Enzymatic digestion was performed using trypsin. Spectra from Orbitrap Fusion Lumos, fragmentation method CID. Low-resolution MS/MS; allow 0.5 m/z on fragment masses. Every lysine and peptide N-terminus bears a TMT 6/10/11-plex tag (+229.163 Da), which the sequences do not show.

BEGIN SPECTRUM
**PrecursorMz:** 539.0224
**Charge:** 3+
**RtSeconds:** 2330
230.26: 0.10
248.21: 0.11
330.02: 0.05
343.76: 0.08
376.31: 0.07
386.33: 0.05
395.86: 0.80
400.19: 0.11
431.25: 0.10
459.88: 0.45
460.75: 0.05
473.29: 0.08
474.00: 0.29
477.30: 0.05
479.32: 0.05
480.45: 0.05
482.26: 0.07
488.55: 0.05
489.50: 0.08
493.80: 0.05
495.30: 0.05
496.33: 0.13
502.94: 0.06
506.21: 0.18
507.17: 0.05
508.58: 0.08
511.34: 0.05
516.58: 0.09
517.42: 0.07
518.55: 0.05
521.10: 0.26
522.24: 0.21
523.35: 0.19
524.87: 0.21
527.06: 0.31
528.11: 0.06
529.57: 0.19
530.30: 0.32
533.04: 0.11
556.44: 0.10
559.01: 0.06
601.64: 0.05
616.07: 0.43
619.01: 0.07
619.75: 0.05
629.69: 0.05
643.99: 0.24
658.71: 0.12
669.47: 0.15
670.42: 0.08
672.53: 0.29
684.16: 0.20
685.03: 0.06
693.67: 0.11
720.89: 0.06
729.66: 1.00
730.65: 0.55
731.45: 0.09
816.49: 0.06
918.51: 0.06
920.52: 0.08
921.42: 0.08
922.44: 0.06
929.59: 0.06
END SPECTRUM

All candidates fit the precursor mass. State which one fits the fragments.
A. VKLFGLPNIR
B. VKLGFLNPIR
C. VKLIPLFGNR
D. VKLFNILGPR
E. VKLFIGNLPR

E, peptide VKLFIGNLPR. For the b and y ions, the match counts are 9 for A, 8 for B, 6 for C, 9 for D and 13 for E.

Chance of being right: 99%
Ions assigned:
343.76 b_2++
474.00 b_4++
482.26 y_4-NH3+
530.30 b_5++
533.04 precursor-H2O+++
556.44 y_5+
559.01 b_6++
616.07 b_7++
643.99 y_9++
669.47 y_6+ or b_2-NH3+
672.53 b_8++
816.49 y_7+